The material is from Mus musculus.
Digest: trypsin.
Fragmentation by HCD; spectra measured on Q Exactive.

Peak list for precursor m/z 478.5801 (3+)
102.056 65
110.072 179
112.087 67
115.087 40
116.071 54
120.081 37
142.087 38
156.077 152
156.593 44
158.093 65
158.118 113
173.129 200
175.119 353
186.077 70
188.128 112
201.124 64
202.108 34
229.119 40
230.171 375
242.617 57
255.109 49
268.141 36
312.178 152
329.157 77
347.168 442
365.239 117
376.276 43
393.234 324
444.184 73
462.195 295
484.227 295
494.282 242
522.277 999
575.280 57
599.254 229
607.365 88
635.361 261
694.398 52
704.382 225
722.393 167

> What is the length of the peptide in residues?
It contains 10 residues.

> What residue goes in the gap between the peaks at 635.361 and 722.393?
The gap amounts to 87.032; the matching residue is serine (S) at residue mass 87.032.

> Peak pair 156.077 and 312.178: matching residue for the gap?
For a gap of 156.101, the match is arginine (R), with residue mass 156.101.

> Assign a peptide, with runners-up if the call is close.
(tmt)-YEISIDGDRH
Confidence: high, 99%
Could also be: none

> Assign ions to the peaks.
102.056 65 E immonium
110.072 179 H immonium
112.087 67 R-NH3 immonium
115.087 40 ?
116.071 54 ?
120.081 37 ?
142.087 38 ?
156.077 152 y1+
156.593 44 y2++
158.093 65 ?
158.118 113 ?
173.129 200 int. IS-CO
175.119 353 ?
186.077 70 ?
188.128 112 ?
201.124 64 int. IS
202.108 34 ?
229.119 40 int. ID
230.171 375 whole tag
242.617 57 y4++
255.109 49 ?
268.141 36 ?
312.178 152 y2+
329.157 77 int. GDR
347.168 442 ?
365.239 117 a1+
376.276 43 ?
393.234 324 b1+
444.184 73 int. DGDR
462.195 295 ?
484.227 295 y4+
494.282 242 a2+
522.277 999 b2+
575.280 57 ?
599.254 229 y5+
607.365 88 a3+
635.361 261 b3+
694.398 52 a4+
704.382 225 b4-H2O+
722.393 167 b4+

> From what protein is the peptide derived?
Titin (Ttn, A2ASS6), residues 9591 to 9600.

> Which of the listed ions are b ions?
b1, b2, b3 and b4.

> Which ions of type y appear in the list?
y1, y2, y4 and y5.